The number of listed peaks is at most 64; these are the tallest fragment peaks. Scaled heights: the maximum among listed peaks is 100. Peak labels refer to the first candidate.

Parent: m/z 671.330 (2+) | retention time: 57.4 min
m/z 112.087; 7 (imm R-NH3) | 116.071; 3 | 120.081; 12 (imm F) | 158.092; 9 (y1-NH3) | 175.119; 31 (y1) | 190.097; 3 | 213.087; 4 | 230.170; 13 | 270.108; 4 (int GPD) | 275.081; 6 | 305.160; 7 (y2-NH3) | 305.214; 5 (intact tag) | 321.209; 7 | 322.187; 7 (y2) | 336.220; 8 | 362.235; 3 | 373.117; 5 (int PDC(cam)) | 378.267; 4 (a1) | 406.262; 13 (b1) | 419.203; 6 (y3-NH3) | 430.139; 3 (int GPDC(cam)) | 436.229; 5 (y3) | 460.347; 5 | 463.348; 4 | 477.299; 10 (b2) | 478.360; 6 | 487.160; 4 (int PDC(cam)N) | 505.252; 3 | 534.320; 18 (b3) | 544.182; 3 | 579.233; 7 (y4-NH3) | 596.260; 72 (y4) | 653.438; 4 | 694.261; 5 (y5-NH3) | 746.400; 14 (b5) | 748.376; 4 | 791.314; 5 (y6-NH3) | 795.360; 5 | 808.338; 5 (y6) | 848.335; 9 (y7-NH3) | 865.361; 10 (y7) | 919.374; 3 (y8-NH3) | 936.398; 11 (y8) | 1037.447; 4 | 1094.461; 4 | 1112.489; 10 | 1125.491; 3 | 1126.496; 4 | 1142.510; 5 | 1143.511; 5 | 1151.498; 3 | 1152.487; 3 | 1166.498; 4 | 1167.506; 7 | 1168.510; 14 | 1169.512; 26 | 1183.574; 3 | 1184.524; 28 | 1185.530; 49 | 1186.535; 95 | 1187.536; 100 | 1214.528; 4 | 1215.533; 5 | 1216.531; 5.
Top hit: (tmtpro)-TAGPDC(cam)NFR
ID confidence: confident
Modifications: a TMTpro tag on the N-terminus and carbamidomethylation on C6 | Molecular formula: C50[13C]7H89N15[15N]2O18S | Calculated monoisotopic mass: 1340.6468 Da | Backbone bonds with an ion: 7 of 8 | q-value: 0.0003 | Neutral mass: 1340.645 Da | Stretches of unproven order: P4-D5

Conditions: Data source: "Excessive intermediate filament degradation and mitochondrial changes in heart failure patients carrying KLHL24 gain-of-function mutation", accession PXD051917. Sample: Homo sapiens. Cleaved with trypsin. Spectra were acquired by HCD fragmentation; the instrument was Orbitrap Exploris 480.